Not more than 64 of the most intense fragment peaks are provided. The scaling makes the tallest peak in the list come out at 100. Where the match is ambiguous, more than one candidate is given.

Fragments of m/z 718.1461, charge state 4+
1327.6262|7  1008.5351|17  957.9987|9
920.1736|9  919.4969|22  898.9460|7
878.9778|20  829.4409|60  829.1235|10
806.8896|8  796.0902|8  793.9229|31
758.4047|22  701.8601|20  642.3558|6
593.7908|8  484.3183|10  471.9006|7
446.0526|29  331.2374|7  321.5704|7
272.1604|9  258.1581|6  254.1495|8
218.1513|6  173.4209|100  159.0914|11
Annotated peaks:
mz,ion
218.1513,y2
254.1495,b3-H2O
272.1604,b3
331.2374,y3
484.3183,b5
701.8601,y13++
758.4047,y14++
793.9229,y15++
796.0902,y23+++
829.1235,y24+++
829.4409,y16++
878.9778,y17++
919.4969,y27+++
1008.5351,y20++
Assignment: LGTLVNQKTSAVAALTEVRAEDEAALAK
Confidence: 0.90
Alternative assignments: none in contention
PTMs: none | Molecular formula: C123H213N35O43 | Calculated mass: 2868.5557 Da | Precursor mass error: -0.1 ppm | Observed mass: 2868.555 Da

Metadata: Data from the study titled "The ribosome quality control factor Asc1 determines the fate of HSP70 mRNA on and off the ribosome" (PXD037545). Material from Saccharomyces cerevisiae was analysed. Conditions of this sample: strain: BY4741; material: cell lysate; genotype: Asc1-3xFLAG tagged; treatment: heat shock 42°C; time: 1 h; medium: YPD; extract: anti-FLAG immunoprecipitation. Digestion: trypsin. Instrument = Orbitrap Fusion.